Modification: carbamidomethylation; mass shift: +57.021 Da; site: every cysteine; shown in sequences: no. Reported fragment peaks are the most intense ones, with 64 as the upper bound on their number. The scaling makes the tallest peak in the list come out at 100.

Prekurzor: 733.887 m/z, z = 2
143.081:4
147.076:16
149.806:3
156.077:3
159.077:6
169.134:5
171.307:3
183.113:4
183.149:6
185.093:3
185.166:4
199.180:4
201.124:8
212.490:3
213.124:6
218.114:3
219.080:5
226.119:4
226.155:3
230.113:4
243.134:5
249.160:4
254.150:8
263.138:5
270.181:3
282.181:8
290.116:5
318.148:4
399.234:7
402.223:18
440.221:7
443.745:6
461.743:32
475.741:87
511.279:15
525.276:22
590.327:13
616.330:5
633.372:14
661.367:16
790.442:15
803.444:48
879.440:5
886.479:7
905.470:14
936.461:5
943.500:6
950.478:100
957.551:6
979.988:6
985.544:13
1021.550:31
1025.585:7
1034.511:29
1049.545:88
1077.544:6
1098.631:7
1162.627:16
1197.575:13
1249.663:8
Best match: IERYVAAM[Oxidation]VLSAAG, probability 99%
Modified residues: oxidation on M8 | Formula: C64H107N17O20S | Share of listed intensity explained: 70% | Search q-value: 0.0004 | Species: Mus musculus | Order taken from the database: I1-E2, A13-G14
Ion assignments: 143.081 is internal-AA; 147.076 is y2; 159.077 is internal-SA; 183.113 is internal-LS-H2O; 201.124 is internal-LS; 218.114 is y3; 219.080 is internal-AM[Oxidation]; 230.113 is internal-SAA; 243.134 is b2; 263.138 is internal-YV; 290.116 is internal-AAM[Oxidation]; 318.148 is internal-AM[Oxidation]V; 399.234 is b3; 402.223 is b7++; 475.741 is b8++; 525.276 is b9++; 616.330 is b11-H2O++; 633.372 is a5; 661.367 is b5; 803.444 is b7; 886.479 is b8-CH4SO; 905.470 is y10; 950.478 is b8; 985.544 is b9-CH4SO; 1021.550 is a9; 1049.545 is b9; 1098.631 is b10-CH4SO; 1162.627 is b10; 1249.663 is b11

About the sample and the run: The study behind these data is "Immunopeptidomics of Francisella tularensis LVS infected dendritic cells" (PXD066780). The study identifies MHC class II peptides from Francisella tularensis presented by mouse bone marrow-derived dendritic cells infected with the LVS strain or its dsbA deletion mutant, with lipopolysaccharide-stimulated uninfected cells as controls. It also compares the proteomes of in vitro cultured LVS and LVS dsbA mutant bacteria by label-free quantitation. Note that the peptides were measured with no protease digestion. Instrument: Q Exactive.